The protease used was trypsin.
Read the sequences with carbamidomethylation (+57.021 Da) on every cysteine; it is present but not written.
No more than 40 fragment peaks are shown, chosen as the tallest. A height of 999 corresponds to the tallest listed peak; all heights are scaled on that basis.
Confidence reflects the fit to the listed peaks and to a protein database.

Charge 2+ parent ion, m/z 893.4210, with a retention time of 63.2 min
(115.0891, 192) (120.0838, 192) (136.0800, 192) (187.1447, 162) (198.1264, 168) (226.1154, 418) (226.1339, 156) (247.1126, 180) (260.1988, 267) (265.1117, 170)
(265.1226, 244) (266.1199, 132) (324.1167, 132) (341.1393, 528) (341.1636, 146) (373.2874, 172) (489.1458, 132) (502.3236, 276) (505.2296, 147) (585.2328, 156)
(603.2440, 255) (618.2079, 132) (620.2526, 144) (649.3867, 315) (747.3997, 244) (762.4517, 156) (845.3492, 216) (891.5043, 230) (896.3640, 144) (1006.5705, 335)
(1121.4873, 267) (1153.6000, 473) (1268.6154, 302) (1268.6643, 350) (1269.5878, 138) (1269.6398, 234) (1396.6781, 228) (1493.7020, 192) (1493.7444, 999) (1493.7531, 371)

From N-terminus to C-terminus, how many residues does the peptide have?
Its length is 14 residues.

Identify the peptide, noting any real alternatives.
* EYPQDFDELFEILK 99%

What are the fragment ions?
y2 = 260.20 | a2 = 265.12 | y3 = 373.29 | y4 = 502.32 | internal FDEL = 505.23 | internal PQDFD = 603.24 | y5 = 649.39 | y7 = 891.50 | y9 = 1153.60 | y10 = 1268.66 | y11 = 1396.68 | y12 = 1493.75

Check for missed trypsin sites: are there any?
Zero missed sites.

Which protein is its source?
Uncharacterized protein (BCM300_00756, A0A238GV27, Helicobacter pylori), residues 66 to 79 (other genes whose proteins hold it: 5).

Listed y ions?
y2, y3, y4, y5, y7, y9, y10, y11 and y12.

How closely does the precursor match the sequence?
With a calculated m/z of 893.4327, the error comes to -13.1 ppm.